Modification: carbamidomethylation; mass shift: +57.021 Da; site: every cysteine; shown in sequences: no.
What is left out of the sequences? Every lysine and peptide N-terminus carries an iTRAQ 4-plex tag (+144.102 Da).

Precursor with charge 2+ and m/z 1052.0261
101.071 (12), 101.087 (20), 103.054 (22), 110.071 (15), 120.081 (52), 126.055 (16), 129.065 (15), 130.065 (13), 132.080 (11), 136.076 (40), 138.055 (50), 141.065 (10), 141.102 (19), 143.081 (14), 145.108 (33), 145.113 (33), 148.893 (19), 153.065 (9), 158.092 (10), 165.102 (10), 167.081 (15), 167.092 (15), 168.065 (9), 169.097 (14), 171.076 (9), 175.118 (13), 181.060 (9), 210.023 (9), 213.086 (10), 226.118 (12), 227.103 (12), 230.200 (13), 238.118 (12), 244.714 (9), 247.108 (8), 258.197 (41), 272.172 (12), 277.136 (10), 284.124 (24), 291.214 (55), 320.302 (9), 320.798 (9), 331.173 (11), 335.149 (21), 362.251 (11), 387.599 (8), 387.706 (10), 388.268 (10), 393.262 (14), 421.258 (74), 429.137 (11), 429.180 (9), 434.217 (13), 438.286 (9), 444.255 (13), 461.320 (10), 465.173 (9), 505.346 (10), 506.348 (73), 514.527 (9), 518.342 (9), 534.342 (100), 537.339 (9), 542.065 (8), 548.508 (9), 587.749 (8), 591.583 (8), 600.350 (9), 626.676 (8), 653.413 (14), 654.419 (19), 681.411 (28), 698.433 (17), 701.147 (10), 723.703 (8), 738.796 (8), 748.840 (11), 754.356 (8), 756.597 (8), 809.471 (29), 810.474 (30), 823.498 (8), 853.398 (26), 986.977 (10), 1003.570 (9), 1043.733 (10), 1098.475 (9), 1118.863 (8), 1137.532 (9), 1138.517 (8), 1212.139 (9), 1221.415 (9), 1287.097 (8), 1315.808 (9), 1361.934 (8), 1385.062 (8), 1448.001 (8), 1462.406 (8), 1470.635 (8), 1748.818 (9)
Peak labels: 175.12 (y1 +R) | 335.15 (y2 +C) | 434.22 (y3 +V) | 853.40 (y7) | 258.20 (b1 +L) | 421.26 (b2 +Y) | 534.34 (b3 +I) | 681.41 (b4 +F) | 809.47 (b5 +Q) | 158.09 (y1-NH3) | 230.20 (a1) | 393.26 (a2) | 506.35 (a3) | 653.41 (a4) | 284.12 (int. PAD) | 101.07 (Q immonium) | 120.08 (F immonium) | 136.08 (Y immonium) | 145.11 (whole tag) | 810.47 (b5+i)
Matches:
  LYIFQASPADAGQYVCR (very high)
Elemental formula: C92[13C]3H143N24[15N]O27S
Calculated mass: 2102.0377 Da
Organism: Homo sapiens
Neutral mass: 2102.038 Da
Order taken from the database: A6-D10, A11-Y14

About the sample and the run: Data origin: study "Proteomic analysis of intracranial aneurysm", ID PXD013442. Organism(s): Homo sapiens. Sample conditions: material: brain vessel tissue; groups in itraq mix: control and three intracranial aneurysm subgroups (pooled). Cleaved with trypsin. MS/MS on LTQ Orbitrap, fragmentation by HCD.